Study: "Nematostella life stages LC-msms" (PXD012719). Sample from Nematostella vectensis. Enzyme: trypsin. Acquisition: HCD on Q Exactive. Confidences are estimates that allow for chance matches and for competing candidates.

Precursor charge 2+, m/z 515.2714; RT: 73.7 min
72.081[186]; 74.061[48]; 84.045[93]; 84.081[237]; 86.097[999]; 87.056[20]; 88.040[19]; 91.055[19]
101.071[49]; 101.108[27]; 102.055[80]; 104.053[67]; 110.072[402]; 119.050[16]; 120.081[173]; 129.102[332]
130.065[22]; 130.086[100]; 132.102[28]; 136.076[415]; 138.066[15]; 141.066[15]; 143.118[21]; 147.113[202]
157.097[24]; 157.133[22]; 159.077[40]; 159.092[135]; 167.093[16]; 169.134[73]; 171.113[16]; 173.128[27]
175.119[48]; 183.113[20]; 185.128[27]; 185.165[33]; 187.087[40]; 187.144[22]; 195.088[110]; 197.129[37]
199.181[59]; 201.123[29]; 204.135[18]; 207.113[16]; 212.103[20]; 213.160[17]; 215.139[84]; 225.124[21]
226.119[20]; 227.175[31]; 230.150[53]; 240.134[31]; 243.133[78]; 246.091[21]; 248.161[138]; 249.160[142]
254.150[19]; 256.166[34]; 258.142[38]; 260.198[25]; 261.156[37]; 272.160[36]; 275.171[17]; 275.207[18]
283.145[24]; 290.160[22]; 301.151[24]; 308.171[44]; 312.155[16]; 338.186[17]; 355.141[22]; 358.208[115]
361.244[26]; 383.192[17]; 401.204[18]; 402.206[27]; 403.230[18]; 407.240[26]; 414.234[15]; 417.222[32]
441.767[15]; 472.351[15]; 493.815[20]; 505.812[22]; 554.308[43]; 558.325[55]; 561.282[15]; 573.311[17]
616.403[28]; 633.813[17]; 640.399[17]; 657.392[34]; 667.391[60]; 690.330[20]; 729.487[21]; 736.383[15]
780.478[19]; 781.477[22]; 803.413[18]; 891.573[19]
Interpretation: EGWVSLPNK (confident)
PTMs: none | Molecular formula: C47H72N12O14 | Theoretical neutral mass: 1028.5291 Da | Intensity explained: 44% | Backbone bonds with an ion: 5 of 8 | Species: Nematostella vectensis | Order taken from the database: E1-W3, S5-L6
Marked peaks: 72.081: immonium V; 84.045: immonium E-H2O; 84.081: immonium K-NH3; 86.097: immonium L/I; 87.056: immonium N; 101.108: immonium K; 102.055: a1; 129.102: y1-H2O; 130.086: y1-NH3; 147.113: y1; 159.077: a2; 159.092: immonium W; 261.156: y2; 355.141: b3-H2O; 358.208: y3; 558.325: y5; 657.392: y6
Probably co-isolated: HGIVFLITK [z=2] - 195.088: b2; 248.161: y2; 308.171: b3; 361.244: y3; 407.240: b4; 554.308: b5; 667.391: b6; 780.478: b7